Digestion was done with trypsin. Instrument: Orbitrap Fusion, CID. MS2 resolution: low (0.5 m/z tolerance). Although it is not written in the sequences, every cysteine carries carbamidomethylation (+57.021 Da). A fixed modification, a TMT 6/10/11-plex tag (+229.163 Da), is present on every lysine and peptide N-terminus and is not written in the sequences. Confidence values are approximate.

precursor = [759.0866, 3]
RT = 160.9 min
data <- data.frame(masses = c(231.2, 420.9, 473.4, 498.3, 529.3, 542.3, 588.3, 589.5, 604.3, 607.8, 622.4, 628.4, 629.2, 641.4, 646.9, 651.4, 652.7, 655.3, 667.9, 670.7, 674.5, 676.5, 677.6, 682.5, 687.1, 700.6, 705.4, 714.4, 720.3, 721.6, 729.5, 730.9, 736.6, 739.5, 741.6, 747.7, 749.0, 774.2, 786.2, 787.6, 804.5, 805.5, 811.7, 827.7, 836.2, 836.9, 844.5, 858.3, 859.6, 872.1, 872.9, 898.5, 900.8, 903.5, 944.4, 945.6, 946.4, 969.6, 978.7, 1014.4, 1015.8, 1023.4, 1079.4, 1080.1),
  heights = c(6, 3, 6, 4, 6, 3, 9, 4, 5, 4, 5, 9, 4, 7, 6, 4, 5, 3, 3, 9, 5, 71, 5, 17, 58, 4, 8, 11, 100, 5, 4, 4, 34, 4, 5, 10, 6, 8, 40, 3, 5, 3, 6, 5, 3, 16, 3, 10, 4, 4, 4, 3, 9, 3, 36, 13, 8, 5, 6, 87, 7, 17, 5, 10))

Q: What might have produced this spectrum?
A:
#1 SLVVTESPMQAVVTQSSALV (99%)

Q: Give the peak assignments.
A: 231.2 -> y_2+, 529.3 -> b_3+, 604.3 -> y_6+, 628.4 -> b_4+, 629.2 -> b_4+ M+1, 651.4 -> b_10++, 687.1 -> b_11++, 705.4 -> y_7+, 729.5 -> b_5+, 736.6 -> b_12++, 786.2 -> b_13++, 804.5 -> y_8+, 836.9 -> b_14++, 900.8 -> b_15++, 903.5 -> y_9+, 944.4 -> b_16++, 1023.4 -> b_18++